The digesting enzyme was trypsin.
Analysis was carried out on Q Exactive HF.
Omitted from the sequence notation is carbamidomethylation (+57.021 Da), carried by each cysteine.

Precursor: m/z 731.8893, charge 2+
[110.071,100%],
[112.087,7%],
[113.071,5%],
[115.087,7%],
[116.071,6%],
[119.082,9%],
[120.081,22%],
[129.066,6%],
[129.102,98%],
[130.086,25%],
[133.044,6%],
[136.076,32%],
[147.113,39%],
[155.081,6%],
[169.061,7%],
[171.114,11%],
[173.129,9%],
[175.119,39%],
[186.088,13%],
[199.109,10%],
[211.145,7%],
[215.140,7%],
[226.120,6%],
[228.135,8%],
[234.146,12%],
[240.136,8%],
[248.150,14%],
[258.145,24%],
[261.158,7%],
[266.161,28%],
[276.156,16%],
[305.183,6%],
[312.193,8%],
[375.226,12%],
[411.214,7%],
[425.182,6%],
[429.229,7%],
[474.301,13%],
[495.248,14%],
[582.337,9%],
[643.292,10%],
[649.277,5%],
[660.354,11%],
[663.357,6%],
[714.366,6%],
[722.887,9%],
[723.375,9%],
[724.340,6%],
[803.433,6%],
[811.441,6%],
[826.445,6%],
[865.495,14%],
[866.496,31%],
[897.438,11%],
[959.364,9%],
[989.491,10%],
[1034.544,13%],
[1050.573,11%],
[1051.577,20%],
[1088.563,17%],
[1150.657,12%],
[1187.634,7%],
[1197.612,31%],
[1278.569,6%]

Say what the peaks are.
147.113 y1+ +K
276.156 y2+ +E
375.226 y3+ +V
474.301 y4+ +V
660.354 y6+ +AD
1034.544 y9+ +NFI
1197.612 y10+ +Y
663.357 y11++ +K
266.161 b2+ +HK
429.229 b3+ +Y
803.433 b6+ +NFI
989.491 b8+ +AD
495.248 b8++
1088.563 b9+ +V
1187.634 b10+ +V
129.102 y1-H2O+
130.086 y1-NH3+
258.145 y2-H2O+
248.150 b2-H2O+
411.214 b3-H2O+
722.887 precursor-H2O++
723.375 precursor-NH3++
425.182 int. YNF
110.071 imm H
120.081 imm F
136.076 imm Y

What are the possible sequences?
HKYNFIADVVEK
Estimated confidence: near certain, 99%

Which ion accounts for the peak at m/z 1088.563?
Peak m/z 1088.563 -> b9+: the first 9 residues (HKYNFIADV), charge 1+.